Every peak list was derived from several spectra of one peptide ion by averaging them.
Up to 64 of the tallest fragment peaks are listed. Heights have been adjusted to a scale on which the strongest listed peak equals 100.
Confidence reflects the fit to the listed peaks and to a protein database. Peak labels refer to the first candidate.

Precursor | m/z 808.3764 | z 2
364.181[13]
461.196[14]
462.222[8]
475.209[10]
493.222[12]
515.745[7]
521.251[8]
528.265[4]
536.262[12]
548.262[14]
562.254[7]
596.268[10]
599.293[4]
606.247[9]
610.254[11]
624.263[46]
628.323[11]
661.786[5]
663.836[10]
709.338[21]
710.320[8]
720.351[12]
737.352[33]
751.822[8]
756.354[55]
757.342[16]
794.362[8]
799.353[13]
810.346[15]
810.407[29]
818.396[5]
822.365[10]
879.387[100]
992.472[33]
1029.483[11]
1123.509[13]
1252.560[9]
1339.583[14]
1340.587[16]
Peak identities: y4 = 462.22, y7 = 822.37, y8 = 879.39, y9 = 992.47, y10 = 1123.51, y10^2 = 562.25, y11 = 1252.56, y12 = 1339.58, y13^2 = 751.82, b3 = 364.18, b4 = 493.22, b5 = 624.26, b6 = 737.35, b7 = 794.36, y12-NH3^2 = 661.79, b4-H2O = 475.21, b5-H2O = 606.25, a5 = 596.27, precursor-H2O^2 = 799.35, internal-SEMI = 461.20, y12 13C = 1340.59
Match: IYSEMIGNVM[Oxidation]TDAR
P(correct): 0.99
Formula: C67H110N18O24S2 | Intensity explained: 61% | Bond coverage: 8 of 13

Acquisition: This one is from Zea mays. Method used for fragmentation: CID.